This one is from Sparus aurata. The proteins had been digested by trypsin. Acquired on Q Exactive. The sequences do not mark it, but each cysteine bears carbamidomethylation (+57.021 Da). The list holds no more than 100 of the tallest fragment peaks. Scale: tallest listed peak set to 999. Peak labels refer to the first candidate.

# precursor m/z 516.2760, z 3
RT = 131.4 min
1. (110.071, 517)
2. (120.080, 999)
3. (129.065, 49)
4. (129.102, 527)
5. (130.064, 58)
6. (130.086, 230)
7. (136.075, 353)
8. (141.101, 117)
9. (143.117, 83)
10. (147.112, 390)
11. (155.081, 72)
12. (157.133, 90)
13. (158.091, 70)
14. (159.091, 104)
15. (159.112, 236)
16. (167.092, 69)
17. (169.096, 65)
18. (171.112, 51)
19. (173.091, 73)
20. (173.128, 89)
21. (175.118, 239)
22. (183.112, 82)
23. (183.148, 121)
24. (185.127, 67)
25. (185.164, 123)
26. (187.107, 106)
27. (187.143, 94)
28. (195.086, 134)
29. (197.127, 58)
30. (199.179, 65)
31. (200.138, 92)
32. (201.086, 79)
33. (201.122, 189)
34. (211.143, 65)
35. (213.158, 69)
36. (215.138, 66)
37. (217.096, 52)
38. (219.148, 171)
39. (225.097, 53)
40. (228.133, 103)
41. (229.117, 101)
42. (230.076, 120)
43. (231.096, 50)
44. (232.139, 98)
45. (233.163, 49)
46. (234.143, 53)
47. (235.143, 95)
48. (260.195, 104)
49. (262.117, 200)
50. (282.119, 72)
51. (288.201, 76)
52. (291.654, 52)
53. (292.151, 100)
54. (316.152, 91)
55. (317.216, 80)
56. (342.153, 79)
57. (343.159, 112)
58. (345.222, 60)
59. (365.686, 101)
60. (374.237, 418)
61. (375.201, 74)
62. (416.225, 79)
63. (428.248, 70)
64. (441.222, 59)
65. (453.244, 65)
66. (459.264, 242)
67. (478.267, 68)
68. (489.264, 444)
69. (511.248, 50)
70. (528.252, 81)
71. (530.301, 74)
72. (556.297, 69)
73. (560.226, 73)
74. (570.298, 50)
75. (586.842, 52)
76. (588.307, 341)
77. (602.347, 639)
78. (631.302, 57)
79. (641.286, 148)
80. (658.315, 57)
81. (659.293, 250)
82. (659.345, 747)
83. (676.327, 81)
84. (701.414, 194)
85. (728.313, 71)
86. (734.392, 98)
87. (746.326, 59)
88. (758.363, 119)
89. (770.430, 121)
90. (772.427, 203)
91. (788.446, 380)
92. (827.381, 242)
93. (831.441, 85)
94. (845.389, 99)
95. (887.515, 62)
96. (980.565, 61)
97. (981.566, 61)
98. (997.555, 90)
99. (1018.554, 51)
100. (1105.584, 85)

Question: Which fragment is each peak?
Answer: {"175.118": "y1 +R", "232.139": "y2 +G", "345.222": "y3 +L", "459.264": "y4 +N", "588.307": "y5 +E", "659.345": "y6 +A", "772.427": "y7 +I", "262.117": "b2 +FN", "375.201": "b3 +I", "676.327": "b6 +ATE", "158.091": "y1-NH3", "570.298": "y5-H2O", "658.315": "b6-H2O", "758.363": "b7-NH3", "120.080": "immonium F"}

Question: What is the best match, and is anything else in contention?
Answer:
1) FNIATEVIAENLGR | 90%
Probably co-isolated: VFGHSMVSVLDGGLK [z=3] - y1 147.112, y2 260.195, y3 317.216, y4 374.237, b4 441.222, y5 489.264, b5 528.252, y6 602.347, b6 659.293, y7 701.414, y8 788.446, b8 845.389, y9 887.515, y10 1018.554, y11 1105.584